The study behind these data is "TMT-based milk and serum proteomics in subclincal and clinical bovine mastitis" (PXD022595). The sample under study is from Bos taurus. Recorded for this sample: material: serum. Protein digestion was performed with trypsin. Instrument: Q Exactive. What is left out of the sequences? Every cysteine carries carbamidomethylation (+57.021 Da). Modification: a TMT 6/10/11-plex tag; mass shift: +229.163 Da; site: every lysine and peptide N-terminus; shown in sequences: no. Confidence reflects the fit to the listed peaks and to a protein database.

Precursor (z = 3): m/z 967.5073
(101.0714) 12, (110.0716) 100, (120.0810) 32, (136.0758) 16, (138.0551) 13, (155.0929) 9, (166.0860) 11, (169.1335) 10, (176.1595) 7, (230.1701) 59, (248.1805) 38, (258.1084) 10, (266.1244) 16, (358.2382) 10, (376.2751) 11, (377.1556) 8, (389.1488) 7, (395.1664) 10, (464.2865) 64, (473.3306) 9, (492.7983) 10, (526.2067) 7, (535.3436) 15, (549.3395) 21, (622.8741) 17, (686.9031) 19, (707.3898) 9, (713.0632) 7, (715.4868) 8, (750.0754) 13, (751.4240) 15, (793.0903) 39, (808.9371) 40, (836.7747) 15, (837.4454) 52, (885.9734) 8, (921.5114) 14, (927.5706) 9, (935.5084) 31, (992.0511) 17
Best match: QKPDGIFQEDGPVIHQEMIGGF
ID confidence: very high
PTMs: only the fixed ones; Chemical formula: C125[13C]8H204N30[15N]2O38S; Precursor mass error: +2.0 ppm; Matched intensity: 71%; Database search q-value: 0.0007; Precursor neutral mass: 2899.500 Da; Specificity: one end was not made by the enzyme; Order taken from the database: Q1-K2, P3-D4, H15-G21
Annotation: [(166.09, "y1 +F"), (715.49, "b2 +QK"), (927.57, "b4 +PD"), (464.29, "b4++"), (492.80, "b5++ +G"), (549.34, "b6++ +I"), (622.87, "b7++ +F"), (686.90, "b8++ +Q"), (751.42, "b9++ +E"), (808.94, "b10++ +D"), (837.45, "b11++ +G"), (885.97, "b12++ +P"), (935.51, "b13++ +V"), (992.05, "b14++ +I"), (258.11, "int(QE)"), (266.12, "int(HQ)"), (377.16, "int(HQE-H2O)"), (389.15, "int(QEM)"), (395.17, "int(HQE)"), (526.21, "int(HQEM)"), (101.07, "Imm-Q"), (110.07, "Imm-H"), (120.08, "Imm-F"), (230.17, "cleaved tag")]